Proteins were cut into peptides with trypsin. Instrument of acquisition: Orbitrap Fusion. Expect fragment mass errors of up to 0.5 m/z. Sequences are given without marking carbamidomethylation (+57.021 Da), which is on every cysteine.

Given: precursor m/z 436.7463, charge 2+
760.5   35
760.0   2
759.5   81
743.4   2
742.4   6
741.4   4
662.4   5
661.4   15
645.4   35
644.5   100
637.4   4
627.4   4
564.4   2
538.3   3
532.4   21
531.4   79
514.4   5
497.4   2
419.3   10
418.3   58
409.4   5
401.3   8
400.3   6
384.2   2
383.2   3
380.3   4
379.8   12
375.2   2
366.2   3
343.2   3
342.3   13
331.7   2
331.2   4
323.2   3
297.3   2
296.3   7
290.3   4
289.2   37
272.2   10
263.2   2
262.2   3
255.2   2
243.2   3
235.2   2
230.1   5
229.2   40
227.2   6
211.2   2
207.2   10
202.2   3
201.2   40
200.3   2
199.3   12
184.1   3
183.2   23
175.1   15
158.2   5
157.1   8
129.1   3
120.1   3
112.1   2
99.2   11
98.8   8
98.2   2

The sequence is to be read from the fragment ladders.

From precursor m/z 436.7463 and charge 2+, the neutral mass comes to 871.478 Da.

y ions: C-terminus first, starting mass water plus a proton (19.018):
y1 175.1: +156.1 = R
y2 289.2: +114.1 = N
y3 418.3: +129.1 = E
y4 531.4: +113.1 = L/I
y5 644.5: +113.1 = L/I
y6 759.5: +115.0 = D
Spacing between the final y ion and MH+: 113.0 = L/I

With a proton (1.007) as the starting point, the b ladder from the N-terminus reads:
b2 229.2: +228.2 = maybe D + L/I, or E + V, or M + P, or N + N; order not shown
b3 342.3: +113.1 = L/I

Record: peptide LDLLENR, matched; mass 871.476 Da, calculated. These steps cannot tell L from I.

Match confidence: very strong
Peak annotations: {"644.5": "y5", "759.5": "y6", "531.4": "y4", "418.3": "y3", "201.2": "a2", "229.2": "b2", "289.2": "y2", "645.4": "y5 isotope", "532.4": "y4 isotope", "175.1": "y1", "342.3": "b3", "419.3": "y3 isotope", "272.2": "y2-NH3", "401.3": "y3-NH3", "400.3": "y3-H2O", "742.4": "y6-NH3", "514.4": "y4-NH3", "627.4": "y5-NH3", "741.4": "y6-H2O", "380.3": "y6++", "211.2": "b2-H2O", "743.4": "y6-NH3 isotope"}